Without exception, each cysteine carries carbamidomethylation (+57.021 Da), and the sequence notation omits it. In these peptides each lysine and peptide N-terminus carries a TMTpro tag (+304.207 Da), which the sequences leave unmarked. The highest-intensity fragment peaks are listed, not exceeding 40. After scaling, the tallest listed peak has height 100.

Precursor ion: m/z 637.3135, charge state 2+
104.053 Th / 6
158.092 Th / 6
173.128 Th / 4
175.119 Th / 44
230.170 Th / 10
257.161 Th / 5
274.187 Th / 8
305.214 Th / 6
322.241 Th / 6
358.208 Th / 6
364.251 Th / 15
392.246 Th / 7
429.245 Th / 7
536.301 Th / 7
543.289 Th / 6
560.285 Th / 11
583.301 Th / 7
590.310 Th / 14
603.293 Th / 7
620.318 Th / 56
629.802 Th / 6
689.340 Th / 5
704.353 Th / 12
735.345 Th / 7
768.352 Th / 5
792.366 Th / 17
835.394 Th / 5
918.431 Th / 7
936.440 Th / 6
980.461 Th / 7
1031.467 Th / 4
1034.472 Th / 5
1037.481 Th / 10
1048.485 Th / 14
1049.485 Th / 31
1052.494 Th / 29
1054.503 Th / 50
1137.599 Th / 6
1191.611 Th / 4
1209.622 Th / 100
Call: SM[Oxidation]DNMTVR (99%)
Precursor error: -0.2 ppm
Share of listed intensity explained: 38%
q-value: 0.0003
Protein: Adrenodoxin, mitochondrial (FDX1, P10109)
Location: 159-166
Residues the ladder does not order: M5-T6
Labelled peaks: 104.053 immonium M, 158.092 y1-NH3, 175.119 y1, 257.161 y2-NH3, 274.187 y2, 305.214 tag ion, 358.208 y3-NH3, 364.251 a1, 392.246 b1, 590.310 b3-CH4SO, 603.293 y5-NH3, 620.318 y5, 704.353 b4-CH4SO, 735.345 y6, 768.352 b4, 835.394 b5-CH4SO, 936.440 b6-CH4SO

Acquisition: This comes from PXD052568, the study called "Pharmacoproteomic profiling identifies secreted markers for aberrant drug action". Source species: Homo sapiens. Conditions of this sample: strain: HepaRG. The digesting enzyme was trypsin.